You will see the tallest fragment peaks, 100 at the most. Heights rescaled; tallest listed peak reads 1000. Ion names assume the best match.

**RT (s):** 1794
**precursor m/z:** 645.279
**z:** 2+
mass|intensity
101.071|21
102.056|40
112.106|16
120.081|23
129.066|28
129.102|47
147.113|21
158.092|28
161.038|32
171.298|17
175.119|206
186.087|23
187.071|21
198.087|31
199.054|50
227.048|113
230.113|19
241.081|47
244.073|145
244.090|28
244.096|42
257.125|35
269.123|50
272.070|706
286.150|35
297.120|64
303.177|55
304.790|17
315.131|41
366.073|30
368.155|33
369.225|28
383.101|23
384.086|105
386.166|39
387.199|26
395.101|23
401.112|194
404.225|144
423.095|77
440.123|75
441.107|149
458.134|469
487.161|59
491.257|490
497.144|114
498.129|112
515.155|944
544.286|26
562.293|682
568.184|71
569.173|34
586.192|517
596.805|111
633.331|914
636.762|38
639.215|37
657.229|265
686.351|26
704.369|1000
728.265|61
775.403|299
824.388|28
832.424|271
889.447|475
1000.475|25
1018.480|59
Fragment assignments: 704.369 -> y7 | 515.155 -> b5 | 633.331 -> y6 | 272.070 -> b2 | 562.293 -> y5 | 586.192 -> b6 | 491.257 -> y4 | 889.447 -> y10 | 458.134 -> b4 | 775.403 -> y8 | 832.424 -> y9 | 657.229 -> b7 | 175.119 -> y1 | 401.112 -> b3 | 441.107 -> b4-NH3 | 244.073 -> a2 | 404.225 -> y3 | 497.144 -> b5-H2O | 498.129 -> b5-NH3 | 384.086 -> b3-NH3 | 440.123 -> b4-H2O | 568.184 -> b6-H2O | 728.265 -> b8 | 487.161 -> a5 | 303.177 -> y2 | 241.081 -> internal Q[Ammonia-loss]E | 315.131 -> internal EGGA | 102.056 -> imm E | 636.762 -> precursor-NH3 2+ | 639.215 -> b7-H2O | 286.150 -> y2-NH3 | 257.125 -> internal GGAA | 244.090 -> internal EGG | 129.066 -> internal GA | 158.092 -> y1-NH3 | 544.286 -> y5-H2O | 387.199 -> y3-NH3 | 686.351 -> y7-H2O | 1000.475 -> y11-H2O | 383.101 -> b3-H2O | 186.087 -> internal GGA | 187.071 -> internal EG | 101.071 -> imm Q | 230.113 -> internal TQ
ID: C[Carbamidomethyl]Q[Ammonia-loss]EGGAAAASTQR
How sure: leaning, 75%
Alternatives: something else - doubtful, 25%
Precursor neutral mass: 1288.543 Da

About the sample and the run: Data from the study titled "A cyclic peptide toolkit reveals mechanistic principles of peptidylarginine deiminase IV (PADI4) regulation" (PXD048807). Sampled organism(s): Mus musculus. Experimental condition: strain: E14 mouse embryonic stem cells; material: cell lysate; genotype: stable expression of human PADI4; extract: cyclic peptide pull-down. Proteins were proteolysed with trypsin. The fragmentation method was HCD, and the measurements were made on Q Exactive.